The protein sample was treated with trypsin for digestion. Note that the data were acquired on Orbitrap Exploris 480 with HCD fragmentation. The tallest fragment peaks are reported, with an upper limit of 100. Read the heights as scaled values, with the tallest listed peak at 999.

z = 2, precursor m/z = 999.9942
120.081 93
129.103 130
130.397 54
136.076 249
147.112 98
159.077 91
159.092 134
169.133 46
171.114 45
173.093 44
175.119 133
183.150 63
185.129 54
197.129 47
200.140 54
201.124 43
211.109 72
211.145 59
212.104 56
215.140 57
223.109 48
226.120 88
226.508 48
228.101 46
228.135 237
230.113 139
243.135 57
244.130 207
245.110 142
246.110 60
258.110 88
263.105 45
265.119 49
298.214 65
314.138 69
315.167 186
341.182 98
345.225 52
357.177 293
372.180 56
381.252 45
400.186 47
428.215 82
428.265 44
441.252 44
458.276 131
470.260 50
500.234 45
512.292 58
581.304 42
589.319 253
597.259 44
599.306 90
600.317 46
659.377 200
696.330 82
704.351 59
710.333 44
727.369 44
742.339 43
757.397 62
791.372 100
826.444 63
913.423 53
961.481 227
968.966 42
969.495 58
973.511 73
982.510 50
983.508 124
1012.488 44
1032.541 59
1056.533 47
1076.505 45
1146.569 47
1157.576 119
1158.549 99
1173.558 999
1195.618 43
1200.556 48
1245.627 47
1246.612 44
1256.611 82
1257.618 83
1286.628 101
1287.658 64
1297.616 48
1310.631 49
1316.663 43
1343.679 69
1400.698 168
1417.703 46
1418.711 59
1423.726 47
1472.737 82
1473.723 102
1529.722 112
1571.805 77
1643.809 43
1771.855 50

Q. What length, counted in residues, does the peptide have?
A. It has 18 residues.

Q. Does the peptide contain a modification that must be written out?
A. Negative.

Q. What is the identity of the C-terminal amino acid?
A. R = arginine.

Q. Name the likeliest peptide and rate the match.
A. VQELENLPDGLSDMPSVR
Reliability: confident
Also possible: none

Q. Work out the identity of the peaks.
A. 175.119: y1 | 200.140: a2 | 211.109: b2-NH3 | 228.135: b2 | 357.177: b3 | 372.180: int ELE | 441.252: y4-NH3 | 458.276: y4 | 470.260: b4 | 500.234: int QELE | 581.304: b5-H2O | 589.319: y5 | 599.306: b5 | 696.330: b6-NH3 | 704.351: y6 | 791.372: y7 | 826.444: b7 | 961.481: y9 | 1076.505: y10 | 1173.558: y11 | 1286.628: y12 | 1400.698: y13 | 1529.722: y14 | 1771.855: y16

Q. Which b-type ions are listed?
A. b2, b3, b4, b5 and b7.

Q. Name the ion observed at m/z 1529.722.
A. It is y14 at m/z 1529.722: the last 14 residues (ENLPDGLSDMPSVR), charge 1+.

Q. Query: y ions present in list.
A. y1, y4, y5, y6, y7, y9, y10, y11, y12, y13, y14 and y16.